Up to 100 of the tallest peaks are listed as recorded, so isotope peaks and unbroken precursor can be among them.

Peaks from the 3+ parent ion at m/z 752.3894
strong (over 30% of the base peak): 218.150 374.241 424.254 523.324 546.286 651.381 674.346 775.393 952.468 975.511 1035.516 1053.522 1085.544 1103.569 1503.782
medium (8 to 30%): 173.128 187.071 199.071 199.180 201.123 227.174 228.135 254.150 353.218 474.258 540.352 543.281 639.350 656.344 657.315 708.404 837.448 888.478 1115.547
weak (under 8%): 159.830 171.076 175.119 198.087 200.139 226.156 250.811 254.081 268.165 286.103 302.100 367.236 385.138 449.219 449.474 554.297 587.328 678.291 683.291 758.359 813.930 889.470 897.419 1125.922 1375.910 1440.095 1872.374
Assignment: [Carbamidomethyl]-VPVAVQGEDTVQSLTQGDGVAK
Probability correct: 75%
Observed mass: 2254.146 Da
Annotated peaks: 218.150: y2, 374.241: y4, 546.286: y6, 674.346: y7, 775.393: y8, 888.478: y9, 975.511: y10, 1103.569: y11, 254.150: b2, 353.218: b3, 424.254: b4, 523.324: b5, 651.381: b6, 708.404: b7, 837.448: b8, 952.468: b9, 1053.522: b10, 200.139: y2-18, 201.123: y2-17, 657.315: y7-17, 543.281: y11-18^2, 1035.516: b10-18, 226.156: a2, 187.071: internal-GE, 228.135: internal-VQ, 268.165: internal-PVA, 302.100: internal-GED, 367.236: internal-PVAV

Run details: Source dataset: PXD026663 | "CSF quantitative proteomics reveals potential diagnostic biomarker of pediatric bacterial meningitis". Source organism: Homo sapiens. The sample: material: cerebrospinal fluid. The protease here was trypsin. The instrument was Q Exactive. The peak lists were processed by MaxQuant, which moves fragments of known charge to their 1+ m/z.